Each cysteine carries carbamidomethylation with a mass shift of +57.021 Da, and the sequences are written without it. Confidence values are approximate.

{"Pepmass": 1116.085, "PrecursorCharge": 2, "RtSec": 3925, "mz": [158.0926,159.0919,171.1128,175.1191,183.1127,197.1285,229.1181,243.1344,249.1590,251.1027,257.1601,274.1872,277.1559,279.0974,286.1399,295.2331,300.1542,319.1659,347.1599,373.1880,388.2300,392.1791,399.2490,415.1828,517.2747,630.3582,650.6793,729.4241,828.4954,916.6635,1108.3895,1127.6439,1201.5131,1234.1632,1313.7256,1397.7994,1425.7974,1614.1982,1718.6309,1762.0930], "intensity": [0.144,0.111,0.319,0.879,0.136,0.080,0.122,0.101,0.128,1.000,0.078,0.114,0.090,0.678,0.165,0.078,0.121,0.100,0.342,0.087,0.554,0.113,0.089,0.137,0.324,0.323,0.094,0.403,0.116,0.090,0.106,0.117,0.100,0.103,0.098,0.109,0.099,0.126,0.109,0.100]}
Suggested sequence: DYLDGLELNAGELVVLENVR
Estimated confidence: secure
Next best: none
Calculated monoisotopic mass: 2230.1481 Da; Share of listed intensity explained: 75%; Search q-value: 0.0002; Organism: Vibrio anguillarum; Neutral mass: 2230.155 Da; Order not fixed by the main ion series: D1-Y2, D4-E7, L8-A10, G11-L13
Peak annotations:
251.1027,a2
175.1191,y1
279.0974,b2
388.2300,y3
729.4241,y6
517.2747,y4
630.3582,y5
171.1128,internal-GL
286.1399,internal-LDG
158.0926,y1-NH3
415.1828,internal-DGLE
249.1590,internal-YL-CO
229.1181,internal-LD
300.1542,internal-GLE
1127.6439,y10
828.4954,y7
274.1872,y2
392.1791,b3
243.1344,internal-LE
1425.7974,y13
277.1559,internal-YL
257.1601,y2-NH3

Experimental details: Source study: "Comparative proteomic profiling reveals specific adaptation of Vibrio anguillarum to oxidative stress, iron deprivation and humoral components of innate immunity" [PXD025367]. In terms of species, the sample is from Vibrio anguillarum. The digesting enzyme was trypsin. MS instrument: Q Exactive | fragmentation: HCD.